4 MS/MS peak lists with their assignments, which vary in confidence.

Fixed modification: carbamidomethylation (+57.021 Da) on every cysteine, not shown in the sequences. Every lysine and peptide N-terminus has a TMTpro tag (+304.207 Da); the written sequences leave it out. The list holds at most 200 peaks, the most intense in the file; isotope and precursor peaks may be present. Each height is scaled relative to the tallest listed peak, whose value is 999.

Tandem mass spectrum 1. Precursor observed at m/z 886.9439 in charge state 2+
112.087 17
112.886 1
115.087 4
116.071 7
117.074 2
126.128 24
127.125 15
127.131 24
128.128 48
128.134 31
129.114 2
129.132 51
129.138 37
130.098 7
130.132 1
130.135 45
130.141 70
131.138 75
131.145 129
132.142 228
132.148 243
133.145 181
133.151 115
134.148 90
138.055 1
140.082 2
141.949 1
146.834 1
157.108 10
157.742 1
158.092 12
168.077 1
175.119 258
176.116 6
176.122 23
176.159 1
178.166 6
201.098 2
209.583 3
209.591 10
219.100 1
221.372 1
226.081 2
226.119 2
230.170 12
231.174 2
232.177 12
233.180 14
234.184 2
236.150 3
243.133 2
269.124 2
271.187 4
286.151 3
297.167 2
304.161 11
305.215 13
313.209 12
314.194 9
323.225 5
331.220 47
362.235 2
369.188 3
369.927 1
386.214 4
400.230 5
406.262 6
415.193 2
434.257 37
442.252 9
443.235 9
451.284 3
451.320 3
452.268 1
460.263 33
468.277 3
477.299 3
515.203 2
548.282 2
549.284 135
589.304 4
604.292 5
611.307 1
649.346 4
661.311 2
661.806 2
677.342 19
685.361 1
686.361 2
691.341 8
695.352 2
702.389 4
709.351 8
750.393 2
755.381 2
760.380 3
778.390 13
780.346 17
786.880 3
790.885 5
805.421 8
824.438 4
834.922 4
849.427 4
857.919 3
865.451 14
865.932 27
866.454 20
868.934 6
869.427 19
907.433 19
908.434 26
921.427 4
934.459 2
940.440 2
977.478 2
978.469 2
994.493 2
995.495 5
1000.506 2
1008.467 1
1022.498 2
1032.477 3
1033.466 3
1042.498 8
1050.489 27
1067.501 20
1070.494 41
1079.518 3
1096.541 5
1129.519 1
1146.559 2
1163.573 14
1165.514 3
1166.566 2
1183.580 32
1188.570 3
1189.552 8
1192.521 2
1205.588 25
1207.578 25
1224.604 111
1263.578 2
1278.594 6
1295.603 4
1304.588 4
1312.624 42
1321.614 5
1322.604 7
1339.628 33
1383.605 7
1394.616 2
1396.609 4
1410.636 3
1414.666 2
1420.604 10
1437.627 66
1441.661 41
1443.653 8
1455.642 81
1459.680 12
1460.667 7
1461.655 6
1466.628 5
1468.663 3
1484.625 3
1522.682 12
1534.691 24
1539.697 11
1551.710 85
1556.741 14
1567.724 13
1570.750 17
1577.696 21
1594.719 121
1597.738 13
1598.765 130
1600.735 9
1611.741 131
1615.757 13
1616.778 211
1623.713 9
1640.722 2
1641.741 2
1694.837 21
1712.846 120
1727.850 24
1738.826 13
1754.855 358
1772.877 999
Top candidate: EDQTEYLEERR picked at isotope +1
Estimated confidence: 99%
What each peak is: imm R-NH3 = 112.09; reporter ion = 126.13; reporter ion = 127.13; reporter ion = 127.13; reporter ion = 128.13; reporter ion = 128.13; imm R = 129.11; reporter ion = 129.13; reporter ion = 129.14; reporter ion = 130.13; reporter ion = 130.14; reporter ion = 130.14; reporter ion = 131.14; reporter ion = 131.15; reporter ion = 132.14; reporter ion = 132.15; reporter ion = 133.15; reporter ion = 133.15; reporter ion = 134.15; y1-H2O = 157.11; y1-NH3 = 158.09; y1 = 175.12; y1 iso1 = 176.12; tag ion = 305.22; y2-H2O = 313.21; y2-NH3 = 314.19; y2 = 331.22; a1 = 406.26; int(EER) = 415.19; b1 = 434.26; y3-H2O = 442.25; y3-NH3 = 443.24; y3 = 460.26; b2 = 549.28; y4 = 589.30; a3 = 649.35; b3 = 677.34; y5-NH3 = 685.36; y5-NH3 iso1 = 686.36; y5 = 702.39; a4 = 750.39; b4-H2O = 760.38; b4 = 778.39; y6 = 865.45; y6 iso1 = 866.45; b5 = 907.43; b5 iso1 = 908.43; y7 = 994.49; y7 iso1 = 995.50; a6 = 1042.50; b6 = 1070.49; b7 = 1183.58; y9-H2O = 1205.59; b8-NH3 = 1295.60; b8 = 1312.62; b9 = 1441.66

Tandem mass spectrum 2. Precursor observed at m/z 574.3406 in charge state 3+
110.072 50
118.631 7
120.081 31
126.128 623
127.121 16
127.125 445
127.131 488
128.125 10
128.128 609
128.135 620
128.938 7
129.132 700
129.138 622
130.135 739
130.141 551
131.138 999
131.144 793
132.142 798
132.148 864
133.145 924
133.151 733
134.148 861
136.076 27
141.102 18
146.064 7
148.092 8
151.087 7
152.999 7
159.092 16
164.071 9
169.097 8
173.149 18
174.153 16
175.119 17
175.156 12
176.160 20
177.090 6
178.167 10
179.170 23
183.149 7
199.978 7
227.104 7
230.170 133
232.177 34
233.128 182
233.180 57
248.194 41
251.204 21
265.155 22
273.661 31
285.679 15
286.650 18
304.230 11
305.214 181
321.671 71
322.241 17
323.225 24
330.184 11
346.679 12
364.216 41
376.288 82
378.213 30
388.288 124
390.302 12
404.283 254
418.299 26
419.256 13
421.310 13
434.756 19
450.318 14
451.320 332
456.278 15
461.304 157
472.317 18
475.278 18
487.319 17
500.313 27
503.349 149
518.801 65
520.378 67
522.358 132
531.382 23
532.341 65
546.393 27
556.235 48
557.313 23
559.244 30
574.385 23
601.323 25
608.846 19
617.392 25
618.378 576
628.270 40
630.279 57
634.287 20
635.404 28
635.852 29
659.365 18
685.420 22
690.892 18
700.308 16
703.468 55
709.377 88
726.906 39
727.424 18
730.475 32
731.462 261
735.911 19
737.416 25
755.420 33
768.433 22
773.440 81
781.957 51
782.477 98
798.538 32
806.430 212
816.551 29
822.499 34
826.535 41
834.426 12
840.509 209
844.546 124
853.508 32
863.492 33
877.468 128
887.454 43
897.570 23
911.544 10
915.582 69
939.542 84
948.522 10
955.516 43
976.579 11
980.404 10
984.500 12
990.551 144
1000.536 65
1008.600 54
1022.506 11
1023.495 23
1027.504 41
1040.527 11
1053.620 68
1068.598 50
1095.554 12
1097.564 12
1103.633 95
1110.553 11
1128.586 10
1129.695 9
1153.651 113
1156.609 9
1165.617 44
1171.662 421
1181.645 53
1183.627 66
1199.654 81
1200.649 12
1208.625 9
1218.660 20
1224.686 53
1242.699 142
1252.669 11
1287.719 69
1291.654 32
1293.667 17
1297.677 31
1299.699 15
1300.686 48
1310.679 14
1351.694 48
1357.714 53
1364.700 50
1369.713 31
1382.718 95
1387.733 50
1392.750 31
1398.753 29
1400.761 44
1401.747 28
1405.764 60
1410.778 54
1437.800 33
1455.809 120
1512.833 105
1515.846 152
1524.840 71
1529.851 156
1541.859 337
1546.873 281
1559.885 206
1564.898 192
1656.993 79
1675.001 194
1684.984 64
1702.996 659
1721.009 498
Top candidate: no reliable match

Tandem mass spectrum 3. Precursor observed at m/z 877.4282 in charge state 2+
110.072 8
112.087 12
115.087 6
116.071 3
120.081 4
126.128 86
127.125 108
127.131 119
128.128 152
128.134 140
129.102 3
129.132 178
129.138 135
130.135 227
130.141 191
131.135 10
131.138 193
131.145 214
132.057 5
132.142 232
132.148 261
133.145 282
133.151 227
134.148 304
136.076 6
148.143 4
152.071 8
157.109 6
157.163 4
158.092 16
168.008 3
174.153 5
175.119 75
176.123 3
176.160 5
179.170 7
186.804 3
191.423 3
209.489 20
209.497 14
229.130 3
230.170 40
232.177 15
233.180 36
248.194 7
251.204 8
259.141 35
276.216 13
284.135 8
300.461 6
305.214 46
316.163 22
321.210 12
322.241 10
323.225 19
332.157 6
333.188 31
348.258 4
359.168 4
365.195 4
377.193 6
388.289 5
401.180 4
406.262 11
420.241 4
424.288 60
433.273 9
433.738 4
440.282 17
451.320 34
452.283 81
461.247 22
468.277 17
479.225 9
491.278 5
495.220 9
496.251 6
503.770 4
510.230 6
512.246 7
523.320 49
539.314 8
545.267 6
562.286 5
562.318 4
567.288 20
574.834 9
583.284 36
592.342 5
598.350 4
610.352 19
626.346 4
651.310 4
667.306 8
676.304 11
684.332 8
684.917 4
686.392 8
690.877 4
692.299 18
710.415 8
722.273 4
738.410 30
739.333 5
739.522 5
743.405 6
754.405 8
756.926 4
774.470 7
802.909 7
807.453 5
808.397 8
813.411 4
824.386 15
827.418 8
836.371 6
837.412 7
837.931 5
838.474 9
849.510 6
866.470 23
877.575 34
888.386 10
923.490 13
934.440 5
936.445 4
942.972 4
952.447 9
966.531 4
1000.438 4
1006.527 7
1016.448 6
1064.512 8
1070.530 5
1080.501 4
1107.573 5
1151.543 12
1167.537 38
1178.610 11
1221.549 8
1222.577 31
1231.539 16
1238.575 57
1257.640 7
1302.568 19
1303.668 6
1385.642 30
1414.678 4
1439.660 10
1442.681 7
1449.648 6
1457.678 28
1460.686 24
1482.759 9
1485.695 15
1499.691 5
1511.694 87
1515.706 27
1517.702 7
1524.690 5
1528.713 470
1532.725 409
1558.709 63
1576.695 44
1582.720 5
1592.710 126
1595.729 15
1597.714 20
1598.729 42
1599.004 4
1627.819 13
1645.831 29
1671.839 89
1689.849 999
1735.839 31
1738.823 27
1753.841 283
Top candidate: FASQQGM[Dioxidation]TAYGTR
Estimated confidence: 40%
What each peak is: imm R-NH3 = 112.09; imm F = 120.08; reporter ion = 126.13; reporter ion = 127.13; reporter ion = 127.13; reporter ion = 128.13; reporter ion = 128.13; reporter ion = 129.13; reporter ion = 129.14; reporter ion = 130.14; reporter ion = 130.14; reporter ion = 131.14; reporter ion = 131.14; reporter ion = 131.15; reporter ion = 132.14; reporter ion = 132.15; reporter ion = 133.15; reporter ion = 133.15; reporter ion = 134.15; imm Y = 136.08; y1-H2O = 157.11; y1-NH3 = 158.09; y1 = 175.12; y1 iso1 = 176.12; y2-NH3 = 259.14; tag ion = 305.21; y3-NH3 = 316.16; y3 = 333.19; a1 = 424.29; b1 = 452.28; y4-NH3 = 479.23; y4 = 496.25; b2 = 523.32; y5 = 567.29; b3-H2O = 592.34; b3 = 610.35; y6-NH3 = 651.31; a4 = 710.42; b4 = 738.41; a5 = 838.47; b5 = 866.47; y8 = 888.39; b6 = 923.49; y9 = 1016.45; y11 = 1231.54; y12 = 1302.57; b11-H2O = 1460.69; p = 1753.84

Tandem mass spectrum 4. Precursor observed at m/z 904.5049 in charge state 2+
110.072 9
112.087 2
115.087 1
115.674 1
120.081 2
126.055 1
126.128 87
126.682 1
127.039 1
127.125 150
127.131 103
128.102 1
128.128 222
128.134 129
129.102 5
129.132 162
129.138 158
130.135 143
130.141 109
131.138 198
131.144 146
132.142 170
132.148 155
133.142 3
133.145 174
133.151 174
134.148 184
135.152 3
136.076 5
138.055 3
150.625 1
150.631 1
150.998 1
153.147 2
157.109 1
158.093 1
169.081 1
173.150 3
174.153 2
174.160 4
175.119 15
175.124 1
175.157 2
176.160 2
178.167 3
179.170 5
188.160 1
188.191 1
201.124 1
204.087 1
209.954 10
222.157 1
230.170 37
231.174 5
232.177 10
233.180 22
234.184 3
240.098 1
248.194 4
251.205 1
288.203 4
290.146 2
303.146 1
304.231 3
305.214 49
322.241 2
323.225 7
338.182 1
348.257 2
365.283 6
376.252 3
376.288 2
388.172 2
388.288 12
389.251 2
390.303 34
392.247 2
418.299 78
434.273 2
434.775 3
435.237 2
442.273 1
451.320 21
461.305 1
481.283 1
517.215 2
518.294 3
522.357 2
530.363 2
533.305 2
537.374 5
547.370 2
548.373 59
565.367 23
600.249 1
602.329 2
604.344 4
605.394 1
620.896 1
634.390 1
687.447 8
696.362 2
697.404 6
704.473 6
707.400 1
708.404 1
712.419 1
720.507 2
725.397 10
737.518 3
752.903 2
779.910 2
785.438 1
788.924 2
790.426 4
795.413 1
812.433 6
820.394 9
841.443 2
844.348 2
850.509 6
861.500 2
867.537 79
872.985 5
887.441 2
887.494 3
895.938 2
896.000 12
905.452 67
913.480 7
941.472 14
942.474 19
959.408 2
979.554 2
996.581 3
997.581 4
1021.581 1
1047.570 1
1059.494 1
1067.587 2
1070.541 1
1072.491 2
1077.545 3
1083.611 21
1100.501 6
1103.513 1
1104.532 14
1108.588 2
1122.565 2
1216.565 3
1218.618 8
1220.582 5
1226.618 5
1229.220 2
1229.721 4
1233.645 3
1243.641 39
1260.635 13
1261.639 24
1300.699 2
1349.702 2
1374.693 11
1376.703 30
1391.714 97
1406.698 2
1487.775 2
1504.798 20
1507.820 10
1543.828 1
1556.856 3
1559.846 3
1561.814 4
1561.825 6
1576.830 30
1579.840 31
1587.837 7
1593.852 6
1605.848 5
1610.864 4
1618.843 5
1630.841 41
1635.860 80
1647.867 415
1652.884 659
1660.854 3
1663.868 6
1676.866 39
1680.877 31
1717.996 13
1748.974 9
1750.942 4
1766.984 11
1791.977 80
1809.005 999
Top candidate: LFCSEYRPK
Estimated confidence: 90%
Specificity: one end was not made by the enzyme
What each peak is: imm R-NH3 = 112.09; imm F = 120.08; reporter ion = 126.13; reporter ion = 127.13; reporter ion = 127.13; reporter ion = 128.13; reporter ion = 128.13; reporter ion = 129.13; reporter ion = 129.14; reporter ion = 130.14; reporter ion = 130.14; reporter ion = 131.14; reporter ion = 131.14; reporter ion = 132.14; reporter ion = 132.15; reporter ion = 133.14; reporter ion = 133.15; reporter ion = 133.15; reporter ion = 134.15; reporter ion = 135.15; imm Y = 136.08; tag ion = 305.21; a1 = 390.30; b1 = 418.30; y4++ = 434.27; y1 = 451.32; y2-H2O = 530.36; y6-H2O++ = 533.31; a2 = 537.37; y2 = 548.37; b2 = 565.37; y3-NH3 = 687.45; a3 = 697.40; y3 = 704.47; b3 = 725.40; b4 = 812.43; y4-NH3 = 850.51; y4 = 867.54; p-NH3++ = 896.00; a5 = 913.48; b5 = 941.47; y5-NH3 = 979.55; y5 = 996.58; y6 = 1083.61; b6 = 1104.53; y7-NH3 = 1226.62; y7 = 1243.64; b7 = 1260.64

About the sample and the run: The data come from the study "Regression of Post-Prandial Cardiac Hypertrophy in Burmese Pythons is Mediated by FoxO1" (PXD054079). The specimen is from Python bivittatus. The study asks how post-prandial cardiac hypertrophy in Burmese pythons regresses during fasting after a meal. Python ventricular tissue from several feeding timepoints (2 pythons per timepoint, 2 preparations per ventricle) was profiled by TMT-based proteomics alongside transcriptomics, and FoxO1 function was tested in cultured cardiomyocytes treated with post-fed python plasma. The sample was digested using trypsin. The experiment used Q Exactive HF-X as its mass spectrometer. Charge deconvolution was applied to those fragments whose charge was readable.